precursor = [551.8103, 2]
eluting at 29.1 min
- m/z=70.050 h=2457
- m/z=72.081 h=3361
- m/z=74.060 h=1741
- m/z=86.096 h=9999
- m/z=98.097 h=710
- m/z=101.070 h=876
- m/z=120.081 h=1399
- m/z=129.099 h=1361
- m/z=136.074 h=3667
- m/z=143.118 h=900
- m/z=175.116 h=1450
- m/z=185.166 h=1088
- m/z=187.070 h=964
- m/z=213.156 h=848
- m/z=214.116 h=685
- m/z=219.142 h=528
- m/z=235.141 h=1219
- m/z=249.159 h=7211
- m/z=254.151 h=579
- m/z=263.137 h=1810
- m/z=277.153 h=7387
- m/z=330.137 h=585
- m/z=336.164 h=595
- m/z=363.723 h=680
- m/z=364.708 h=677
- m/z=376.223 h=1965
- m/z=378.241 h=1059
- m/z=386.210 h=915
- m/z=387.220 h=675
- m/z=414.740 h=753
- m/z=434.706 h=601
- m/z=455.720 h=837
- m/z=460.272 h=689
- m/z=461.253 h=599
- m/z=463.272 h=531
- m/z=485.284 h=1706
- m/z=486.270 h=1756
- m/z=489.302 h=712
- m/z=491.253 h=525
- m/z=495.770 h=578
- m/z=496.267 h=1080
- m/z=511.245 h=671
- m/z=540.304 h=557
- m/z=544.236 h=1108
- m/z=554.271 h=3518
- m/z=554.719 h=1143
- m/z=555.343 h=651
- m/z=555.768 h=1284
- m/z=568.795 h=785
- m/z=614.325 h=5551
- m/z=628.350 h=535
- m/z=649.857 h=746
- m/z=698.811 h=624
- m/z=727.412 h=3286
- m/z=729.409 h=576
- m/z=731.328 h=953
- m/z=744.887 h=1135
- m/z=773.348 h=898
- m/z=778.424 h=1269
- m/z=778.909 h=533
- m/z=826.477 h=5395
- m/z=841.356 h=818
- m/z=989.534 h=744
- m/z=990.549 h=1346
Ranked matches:
1. IYVIEVNPR, almost certain, 99%
Modified residues: none
Formula: C51H83N13O14
Error: -11.1 ppm
Cleavages seen: 7 of 8
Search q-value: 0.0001
Protein match: Carbamoyl phosphate synthase large chain (carB, A0A7L9GL10)
Residues: 836-844
Taxon: Pseudomonas taiwanensis
Order not shown by the fragments: N7-P8
Peaks accounted for:
- m/z=70.050 h=2457 ann=none
- m/z=72.081 h=3361 ann=immonium V
- m/z=74.060 h=1741 ann=none
- m/z=86.096 h=9999 ann=immonium L/I
- m/z=98.097 h=710 ann=none
- m/z=101.070 h=876 ann=none
- m/z=120.081 h=1399 ann=none
- m/z=129.099 h=1361 ann=none
- m/z=136.074 h=3667 ann=immonium Y
- m/z=143.118 h=900 ann=none
- m/z=175.116 h=1450 ann=y1
- m/z=185.166 h=1088 ann=none
- m/z=187.070 h=964 ann=none
- m/z=213.156 h=848 ann=none
- m/z=214.116 h=685 ann=internal VN
- m/z=219.142 h=528 ann=none
- m/z=235.141 h=1219 ann=internal YV-CO
- m/z=249.159 h=7211 ann=a2
- m/z=254.151 h=579 ann=none
- m/z=263.137 h=1810 ann=internal YV
- m/z=277.153 h=7387 ann=b2
- m/z=330.137 h=585 ann=none
- m/z=336.164 h=595 ann=none
- m/z=363.723 h=680 ann=none
- m/z=364.708 h=677 ann=none
- m/z=376.223 h=1965 ann=b3
- m/z=378.241 h=1059 ann=none
- m/z=386.210 h=915 ann=y3
- m/z=387.220 h=675 ann=none
- m/z=414.740 h=753 ann=none
- m/z=434.706 h=601 ann=none
- m/z=455.720 h=837 ann=none
- m/z=460.272 h=689 ann=none
- m/z=461.253 h=599 ann=none
- m/z=463.272 h=531 ann=none
- m/z=485.284 h=1706 ann=y4
- m/z=486.270 h=1756 ann=y8-H2O²⁺
- m/z=489.302 h=712 ann=b4
- m/z=491.253 h=525 ann=none
- m/z=495.770 h=578 ann=none
- m/z=496.267 h=1080 ann=none
- m/z=511.245 h=671 ann=none
- m/z=540.304 h=557 ann=none
- m/z=544.236 h=1108 ann=none
- m/z=554.271 h=3518 ann=none
- m/z=554.719 h=1143 ann=none
- m/z=555.343 h=651 ann=none
- m/z=555.768 h=1284 ann=none
- m/z=568.795 h=785 ann=none
- m/z=614.325 h=5551 ann=y5
- m/z=628.350 h=535 ann=none
- m/z=649.857 h=746 ann=none
- m/z=698.811 h=624 ann=none
- m/z=727.412 h=3286 ann=y6
- m/z=729.409 h=576 ann=none
- m/z=731.328 h=953 ann=none
- m/z=744.887 h=1135 ann=none
- m/z=773.348 h=898 ann=none
- m/z=778.424 h=1269 ann=none
- m/z=778.909 h=533 ann=none
- m/z=826.477 h=5395 ann=y7
- m/z=841.356 h=818 ann=none
- m/z=989.534 h=744 ann=y8
- m/z=990.549 h=1346 ann=none

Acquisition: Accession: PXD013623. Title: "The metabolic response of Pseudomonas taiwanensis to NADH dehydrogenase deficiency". Sample species: Pseudomonas taiwanensis. Sample conditions: strain: VLB120; material: cells. Proteins were proteolysed with trypsin. Spectrometer: 6550 iFunnel Q-TOF LC/MS.